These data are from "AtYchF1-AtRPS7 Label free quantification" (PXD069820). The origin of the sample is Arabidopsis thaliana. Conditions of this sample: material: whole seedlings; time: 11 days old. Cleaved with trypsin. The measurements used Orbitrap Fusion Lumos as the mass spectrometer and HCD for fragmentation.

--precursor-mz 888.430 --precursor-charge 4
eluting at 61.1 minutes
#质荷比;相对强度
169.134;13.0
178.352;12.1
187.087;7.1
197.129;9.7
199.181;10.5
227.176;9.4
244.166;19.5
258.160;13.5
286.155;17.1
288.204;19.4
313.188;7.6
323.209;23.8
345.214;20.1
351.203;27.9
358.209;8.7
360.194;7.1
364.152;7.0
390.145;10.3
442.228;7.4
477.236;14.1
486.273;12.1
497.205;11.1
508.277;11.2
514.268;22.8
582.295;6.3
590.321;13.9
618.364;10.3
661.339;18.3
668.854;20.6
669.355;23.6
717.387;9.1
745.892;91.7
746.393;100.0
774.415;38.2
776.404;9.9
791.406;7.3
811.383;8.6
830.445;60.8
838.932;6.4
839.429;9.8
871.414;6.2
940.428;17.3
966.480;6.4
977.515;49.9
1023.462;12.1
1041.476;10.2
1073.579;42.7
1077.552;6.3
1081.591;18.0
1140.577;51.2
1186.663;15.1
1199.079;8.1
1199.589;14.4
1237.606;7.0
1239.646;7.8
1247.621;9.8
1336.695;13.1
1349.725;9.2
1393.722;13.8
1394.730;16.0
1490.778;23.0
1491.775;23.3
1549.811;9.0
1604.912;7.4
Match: TALHDC[Carbamidomethyl]LETIDETLDELHETVEDLHLYPTK
Certainty: uncertain
Neutral mass: 3549.691 Da
Matched peaks: 345.214 = y(3) | 940.428 = b(8) | 1199.589 = y(20)++ isotope | 1023.462 = b(9)-H2O | 508.277 = y(4) | 1041.476 = b(9) | 839.429 = y(14)-NH3++ | 811.383 = b(7) | 1199.079 = y(20)++ | 791.406 = y(13)++